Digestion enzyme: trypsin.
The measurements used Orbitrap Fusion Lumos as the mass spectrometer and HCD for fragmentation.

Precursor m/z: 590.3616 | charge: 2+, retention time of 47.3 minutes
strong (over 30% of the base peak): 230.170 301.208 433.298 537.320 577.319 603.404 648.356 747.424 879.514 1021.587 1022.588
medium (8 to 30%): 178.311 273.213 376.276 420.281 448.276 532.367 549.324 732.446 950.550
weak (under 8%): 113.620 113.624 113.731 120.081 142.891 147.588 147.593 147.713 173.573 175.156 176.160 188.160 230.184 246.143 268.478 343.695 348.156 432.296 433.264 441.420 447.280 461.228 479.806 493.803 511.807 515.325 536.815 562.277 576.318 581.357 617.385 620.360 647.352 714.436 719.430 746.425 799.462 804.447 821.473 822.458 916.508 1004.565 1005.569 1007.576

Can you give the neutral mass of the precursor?
Evaluating 2 × (m/z − 1.00728) gives 1178.709 Da.

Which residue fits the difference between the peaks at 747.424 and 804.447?
The match is glycine (G): gap 57.023, residue mass 57.021.

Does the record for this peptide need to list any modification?
Yes, this peptide has a TMT 6/10/11-plex tag on the N-terminus and a TMT 6/10/11-plex tag on K7.

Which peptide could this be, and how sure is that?
(tmt)-AFEAVGK(tmt)
Reliability: 99%

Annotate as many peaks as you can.
120.081 immonium F, 230.170 cleaved tag, 273.213 a1, 301.208 b1, 348.156 FEA internal, 376.276 y1, 420.281 a2, 433.298 y2, 448.276 b2, 532.367 y3, 549.324 a3, 577.319 b3, 581.357 precursor-18^2, 603.404 y4, 620.360 a4, 648.356 b4, 714.436 y5-18, 719.430 a5, 732.446 y5, 747.424 b5, 804.447 b6, 879.514 y6

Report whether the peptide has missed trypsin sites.
Missed cleavages: none.

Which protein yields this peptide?
Protein CLMP1 (CLMP1, O48802), residues 134 to 140 (not unique: other genes encoding it, 1).

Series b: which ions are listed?
b1, b2, b3, b4, b5 and b6.